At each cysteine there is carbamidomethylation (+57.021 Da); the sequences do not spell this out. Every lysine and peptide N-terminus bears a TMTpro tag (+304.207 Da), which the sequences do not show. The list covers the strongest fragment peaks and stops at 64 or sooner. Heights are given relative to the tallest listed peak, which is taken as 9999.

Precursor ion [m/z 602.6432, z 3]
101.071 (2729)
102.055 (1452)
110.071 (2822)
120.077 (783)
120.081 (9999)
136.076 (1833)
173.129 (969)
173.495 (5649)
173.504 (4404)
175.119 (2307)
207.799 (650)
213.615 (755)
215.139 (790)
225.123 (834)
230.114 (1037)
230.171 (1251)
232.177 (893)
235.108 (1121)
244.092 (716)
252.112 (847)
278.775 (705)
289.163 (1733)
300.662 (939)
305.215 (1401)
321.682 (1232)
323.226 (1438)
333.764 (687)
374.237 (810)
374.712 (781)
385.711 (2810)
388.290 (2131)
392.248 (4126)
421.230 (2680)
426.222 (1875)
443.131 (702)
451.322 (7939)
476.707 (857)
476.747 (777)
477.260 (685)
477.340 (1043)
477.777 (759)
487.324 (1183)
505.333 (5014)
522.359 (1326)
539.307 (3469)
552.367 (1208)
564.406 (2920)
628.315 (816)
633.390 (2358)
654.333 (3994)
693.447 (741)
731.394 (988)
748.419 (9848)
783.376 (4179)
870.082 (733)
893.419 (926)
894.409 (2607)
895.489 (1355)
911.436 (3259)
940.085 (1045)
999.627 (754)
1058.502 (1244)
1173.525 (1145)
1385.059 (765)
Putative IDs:
  SLQDFQEDIHNR, very strong, 99%
Modifications: only the fixed ones; Molecular formula: C71[13C]7H121N21[15N]2O26; Calculated mass: 1804.9029 Da; Error: +2.7 ppm; Intensity explained: 57%; Source protein: Transcription elongation factor A protein-like 9 (Tceal9, Q9DD24); Position in protein: 52-63; Order taken from the database: none
Peak labels:
immonium Q	101.071
immonium E	102.055
immonium H	110.071
immonium F	120.081
y1	175.119
y3++	213.615
int QD	244.092
int HN	252.112
y2	289.163
intact tag	305.215
b1	392.248
y3	426.222
a2	477.340
b2-H2O	487.324
b2	505.333
y4	539.307
b3	633.390
y5	654.333
b4-NH3	731.394
b4	748.419
y6	783.376
y7-H2O	893.419
y7-NH3	894.409
b5	895.489
y7	911.436
y8	1058.502
y9	1173.525

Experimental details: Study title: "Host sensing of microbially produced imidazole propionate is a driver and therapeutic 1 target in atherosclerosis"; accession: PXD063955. Source species: Mus musculus. The protein sample was treated with trypsin for digestion. Note that the data were acquired on Orbitrap Fusion with HCD fragmentation.